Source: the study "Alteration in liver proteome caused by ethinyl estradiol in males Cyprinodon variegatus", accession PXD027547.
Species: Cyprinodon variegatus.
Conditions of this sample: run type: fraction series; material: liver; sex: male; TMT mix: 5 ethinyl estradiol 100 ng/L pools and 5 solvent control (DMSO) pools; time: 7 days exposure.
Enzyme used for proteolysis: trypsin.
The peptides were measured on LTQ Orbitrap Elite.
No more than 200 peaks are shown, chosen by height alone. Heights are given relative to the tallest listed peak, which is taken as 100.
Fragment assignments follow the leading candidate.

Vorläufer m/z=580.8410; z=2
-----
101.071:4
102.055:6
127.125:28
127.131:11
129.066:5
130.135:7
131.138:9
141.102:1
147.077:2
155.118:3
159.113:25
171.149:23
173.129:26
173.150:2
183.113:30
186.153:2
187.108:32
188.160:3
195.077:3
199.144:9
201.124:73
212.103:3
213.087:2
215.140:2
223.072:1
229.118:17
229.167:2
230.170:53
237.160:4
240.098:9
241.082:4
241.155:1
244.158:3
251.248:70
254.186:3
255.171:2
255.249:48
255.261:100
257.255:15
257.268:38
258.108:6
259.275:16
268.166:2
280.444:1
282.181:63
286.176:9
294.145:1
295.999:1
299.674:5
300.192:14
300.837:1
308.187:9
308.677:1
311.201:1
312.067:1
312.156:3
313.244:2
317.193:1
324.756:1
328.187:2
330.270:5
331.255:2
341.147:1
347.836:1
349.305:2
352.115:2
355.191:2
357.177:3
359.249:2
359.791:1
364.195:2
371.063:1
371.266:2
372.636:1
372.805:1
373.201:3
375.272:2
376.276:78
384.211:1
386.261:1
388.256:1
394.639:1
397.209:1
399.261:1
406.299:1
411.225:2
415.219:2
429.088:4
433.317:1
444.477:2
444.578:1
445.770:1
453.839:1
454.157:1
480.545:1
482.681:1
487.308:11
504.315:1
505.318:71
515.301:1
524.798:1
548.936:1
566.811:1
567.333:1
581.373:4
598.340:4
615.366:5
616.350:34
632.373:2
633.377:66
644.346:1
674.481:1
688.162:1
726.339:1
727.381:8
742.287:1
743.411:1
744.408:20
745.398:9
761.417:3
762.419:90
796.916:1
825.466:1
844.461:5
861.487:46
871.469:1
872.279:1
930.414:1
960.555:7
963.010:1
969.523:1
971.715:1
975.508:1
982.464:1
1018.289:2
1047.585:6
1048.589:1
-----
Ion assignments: 376.276 [y1]; 505.318 [y2]; 633.377 [y3]; 762.419 [y4]; 861.487 [y5]; 960.555 [y6]; 1047.585 [y7]; 201.124 [b2]; 300.192 [b3]; 399.261 [b4]; 359.249 [y1-NH3]; 487.308 [y2-H2O]; 615.366 [y3-H2O]; 616.350 [y3-NH3]; 744.408 [y4-H2O]; 745.398 [y4-NH3]; 373.201 [y4-NH3^2]; 844.461 [y5-NH3]; 183.113 [b2-H2O]; 282.181 [b3-H2O]; 173.129 [a2]; 371.266 [a4]; 159.113 [internal SV-CO]; 171.149 [internal VV-CO]; 187.108 [internal SV]; 199.144 [internal VV]; 229.118 [internal VE]; 240.098 [internal EQ-H2O]; 258.108 [internal EQ]; 268.166 [internal SVV-H2O]; 286.176 [internal SVV]; 328.187 [internal VVE]; 357.177 [internal VEQ]; 415.219 [internal SVVE]; 101.071 [imm. Q]; 102.055 [imm. E]; 230.170 [tag ion]; 127.125 [tag reporter]; 127.131 [tag reporter]; 130.135 [tag reporter]; 131.138 [tag reporter]; 1048.589 [y7 M+1]
Potential peptides: {"ISVVEQEK[TMT6plex]": 0.99}
Molecular formula: C48[13C]4H90N11[15N]O17
Calculated mass: 1159.6651 Da
Error: +2.0 ppm
Cleavages seen: 7 of 7
Protein's organism: Cyprinodon variegatus
Observed mass: 1159.667 Da